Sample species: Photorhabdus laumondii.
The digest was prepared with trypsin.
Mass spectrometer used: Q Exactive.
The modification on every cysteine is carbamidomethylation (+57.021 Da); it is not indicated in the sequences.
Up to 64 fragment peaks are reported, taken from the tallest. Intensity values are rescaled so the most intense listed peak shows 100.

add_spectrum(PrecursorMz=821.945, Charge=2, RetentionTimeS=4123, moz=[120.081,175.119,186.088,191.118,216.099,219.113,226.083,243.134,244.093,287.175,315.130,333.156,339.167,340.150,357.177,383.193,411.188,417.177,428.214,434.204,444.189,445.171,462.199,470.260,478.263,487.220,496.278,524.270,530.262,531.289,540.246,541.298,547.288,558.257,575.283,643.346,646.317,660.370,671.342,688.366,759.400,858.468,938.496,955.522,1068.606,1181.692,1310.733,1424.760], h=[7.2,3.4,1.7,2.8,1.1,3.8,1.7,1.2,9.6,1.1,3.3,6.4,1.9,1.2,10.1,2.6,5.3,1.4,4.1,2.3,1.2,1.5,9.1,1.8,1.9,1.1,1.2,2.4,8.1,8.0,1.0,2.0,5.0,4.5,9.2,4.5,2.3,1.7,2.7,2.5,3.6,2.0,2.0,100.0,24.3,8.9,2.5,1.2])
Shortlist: {"FANELLPVIDNLER": "99%"}
Formula: C74H119N19O23
Calculated monoisotopic mass: 1641.8726 Da
Share of listed intensity explained: 88%
Backbone bonds with an ion: 10 of 13
Explained peaks: {"Imm-F": 120.081, "y1": 175.119, "internal AN": 186.088, "a2": 191.118, "internal NE-CO": 216.099, "b2": 219.113, "internal NE-H2O": 226.083, "internal EL": 243.134, "internal NE": 244.093, "internal ANE": 315.130, "b3": 333.156, "internal NEL-H2O": 339.167, "internal NEL": 357.177, "internal ANEL": 428.214, "a4": 434.204, "b4-H2O": 444.189, "b4-NH3": 445.171, "b4": 462.199, "internal NELL": 470.260, "y8++": 478.263, "y4": 531.289, "a5": 547.288, "b5-NH3": 558.257, "b5": 575.283, "y5": 646.317, "a6": 660.370, "b6-NH3": 671.342, "b6": 688.366, "y6": 759.400, "y7": 858.468, "y8-NH3": 938.496, "y8": 955.522, "y9": 1068.606, "y10": 1181.692, "y11": 1310.733}